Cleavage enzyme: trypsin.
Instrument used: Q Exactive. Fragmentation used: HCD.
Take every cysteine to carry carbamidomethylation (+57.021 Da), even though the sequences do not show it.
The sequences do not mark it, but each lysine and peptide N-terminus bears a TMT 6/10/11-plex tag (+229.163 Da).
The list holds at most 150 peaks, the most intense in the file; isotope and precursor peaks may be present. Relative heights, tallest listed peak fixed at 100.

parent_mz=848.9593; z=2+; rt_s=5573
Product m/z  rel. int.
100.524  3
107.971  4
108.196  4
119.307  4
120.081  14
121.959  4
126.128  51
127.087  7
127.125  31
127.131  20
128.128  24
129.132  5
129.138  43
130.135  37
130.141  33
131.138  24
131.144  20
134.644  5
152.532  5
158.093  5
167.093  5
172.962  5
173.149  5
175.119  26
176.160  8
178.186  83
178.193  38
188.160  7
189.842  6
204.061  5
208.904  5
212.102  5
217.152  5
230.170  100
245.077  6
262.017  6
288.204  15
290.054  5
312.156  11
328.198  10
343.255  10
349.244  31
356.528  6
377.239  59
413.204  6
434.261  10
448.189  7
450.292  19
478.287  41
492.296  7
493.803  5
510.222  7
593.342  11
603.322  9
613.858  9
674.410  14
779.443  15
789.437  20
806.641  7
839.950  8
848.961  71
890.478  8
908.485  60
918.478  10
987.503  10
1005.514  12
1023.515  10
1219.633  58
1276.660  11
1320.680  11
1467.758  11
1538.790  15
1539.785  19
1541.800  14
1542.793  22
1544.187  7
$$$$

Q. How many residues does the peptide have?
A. Number of residues: 13.

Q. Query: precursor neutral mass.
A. Computed: 1695.904 Da. Method: (m/z − 1.00728) × 2.

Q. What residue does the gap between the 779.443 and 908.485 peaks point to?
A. They sit 129.042 apart, and that matches glutamate (E) (residue mass 129.043).

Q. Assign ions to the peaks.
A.
- 175.119: y1 +R
- 492.296: y4 +FIG
- 593.342: y5 +T
- 779.443: y7 +SV
- 908.485: y8 +E
- 1023.515: y9 +D
- 1219.633: y11 +PV
- 1320.680: y12 +T
- 377.239: b1 +F
- 478.287: b2 +T
- 674.410: b4 +PV
- 789.437: b5 +D
- 918.478: b6 +E
- 1005.514: b7 +S
- 158.093: y1-17
- 328.198: y3-17
- 890.478: y8-18
- 987.503: b7-18
- 349.244: a1
- 450.292: a2
- 839.950: precursor-18^2+
- 848.961: precursor^2+
- 245.077: int. DE
- 312.156: int. PVD
- 413.204: int. TPVD
- 120.081: F immonium
- 230.170: whole tag
- 126.128: reporter
- 127.125: reporter
- 127.131: reporter
- 128.128: reporter
- 129.132: reporter
- 129.138: reporter
- 130.135: reporter
- 130.141: reporter
- 131.138: reporter
- 131.144: reporter

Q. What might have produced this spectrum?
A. FTPVDESVTFIGR, probability 99%

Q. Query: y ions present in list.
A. y1, y4, y5, y7, y8, y9, y11 and y12.